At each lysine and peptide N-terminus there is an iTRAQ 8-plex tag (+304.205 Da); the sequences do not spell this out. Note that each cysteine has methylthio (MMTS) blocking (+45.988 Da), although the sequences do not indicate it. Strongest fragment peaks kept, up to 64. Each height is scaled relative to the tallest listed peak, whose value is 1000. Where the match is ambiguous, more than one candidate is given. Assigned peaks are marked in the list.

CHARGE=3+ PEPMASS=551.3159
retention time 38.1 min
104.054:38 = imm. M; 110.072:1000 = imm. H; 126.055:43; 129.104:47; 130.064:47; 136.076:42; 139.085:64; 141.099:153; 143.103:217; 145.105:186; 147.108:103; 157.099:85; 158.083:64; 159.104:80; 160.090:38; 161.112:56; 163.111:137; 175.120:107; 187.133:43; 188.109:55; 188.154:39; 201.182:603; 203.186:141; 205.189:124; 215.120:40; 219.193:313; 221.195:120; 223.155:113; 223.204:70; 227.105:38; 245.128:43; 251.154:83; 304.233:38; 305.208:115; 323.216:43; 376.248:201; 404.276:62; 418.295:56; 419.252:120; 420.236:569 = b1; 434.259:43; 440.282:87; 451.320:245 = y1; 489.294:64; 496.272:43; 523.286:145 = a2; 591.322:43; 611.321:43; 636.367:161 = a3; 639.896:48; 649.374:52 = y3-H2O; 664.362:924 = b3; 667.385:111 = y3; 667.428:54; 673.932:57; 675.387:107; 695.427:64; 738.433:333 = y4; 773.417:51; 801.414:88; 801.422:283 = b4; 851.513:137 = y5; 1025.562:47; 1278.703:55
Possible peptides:
1. DMIHIADTK (very high)
Explained intensity: 45%
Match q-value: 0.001
From protein: Eukaryotic translation initiation factor 3 subunit L (EIF3L, Q9Y262)
Organism: Homo sapiens
Measured neutral mass: 1650.926 Da
Order taken from the database: M2-I3, D7-T8

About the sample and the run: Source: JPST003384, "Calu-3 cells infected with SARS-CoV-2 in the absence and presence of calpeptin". The origin of the sample is Homo sapiens. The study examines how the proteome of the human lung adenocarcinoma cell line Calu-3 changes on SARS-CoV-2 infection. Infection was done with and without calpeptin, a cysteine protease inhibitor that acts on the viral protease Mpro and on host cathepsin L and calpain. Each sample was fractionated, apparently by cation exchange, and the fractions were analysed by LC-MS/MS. Conditions of this sample: strain: Calu-3; material: cells. The digesting enzyme was trypsin. The mass spectrometer used for acquisition was TripleTOF 5600.